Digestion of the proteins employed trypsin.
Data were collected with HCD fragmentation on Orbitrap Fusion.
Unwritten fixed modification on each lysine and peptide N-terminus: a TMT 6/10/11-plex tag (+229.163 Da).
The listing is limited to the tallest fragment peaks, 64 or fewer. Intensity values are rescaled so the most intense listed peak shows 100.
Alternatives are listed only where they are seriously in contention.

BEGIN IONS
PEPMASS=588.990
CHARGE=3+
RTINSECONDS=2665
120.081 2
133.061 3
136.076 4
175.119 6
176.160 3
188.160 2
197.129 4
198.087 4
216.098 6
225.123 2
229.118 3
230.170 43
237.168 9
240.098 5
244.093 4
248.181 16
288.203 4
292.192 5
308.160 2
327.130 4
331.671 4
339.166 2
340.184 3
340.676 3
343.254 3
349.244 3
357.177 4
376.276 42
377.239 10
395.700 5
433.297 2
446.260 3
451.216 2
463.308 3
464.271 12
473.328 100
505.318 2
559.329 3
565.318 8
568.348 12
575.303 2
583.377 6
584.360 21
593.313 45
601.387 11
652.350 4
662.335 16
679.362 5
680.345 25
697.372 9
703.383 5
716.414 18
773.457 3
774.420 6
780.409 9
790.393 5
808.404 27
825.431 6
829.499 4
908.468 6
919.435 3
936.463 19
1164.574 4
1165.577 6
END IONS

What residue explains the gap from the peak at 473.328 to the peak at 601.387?
The observed gap, 128.059, agrees with the residue mass of glutamine (Q), 128.059.

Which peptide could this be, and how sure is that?
- FSESQQLDQPK | 99%

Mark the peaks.
473.328	y2
593.313	b3
230.170	tag ion
376.276	y1
808.404	b5
680.345	b4
584.360	y3-NH3
936.463	b6
716.414	y4
662.335	b4-H2O
464.271	b2
601.387	y3
377.239	b1
237.168	y2++
780.409	a5
565.318	a3
583.377	y3-H2O
908.468	a6
216.098	SQ internal
790.393	b5-H2O
652.350	a4
829.499	y5
244.093	DQ internal
1164.574	b8
198.087	SQ-H2O internal
357.177	QLD internal
229.118	LD internal
446.260	b2-H2O
349.244	a1
919.435	b6-NH3
120.081	immonium F
575.303	b3-H2O

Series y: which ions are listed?
y1, y2, y3, y4 and y5.

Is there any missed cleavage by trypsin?
No missed sites.

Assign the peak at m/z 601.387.
m/z 601.387 represents y3, namely the last 3 residues (QPK), charge 1+.

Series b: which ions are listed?
b1, b2, b3, b4, b5, b6 and b8.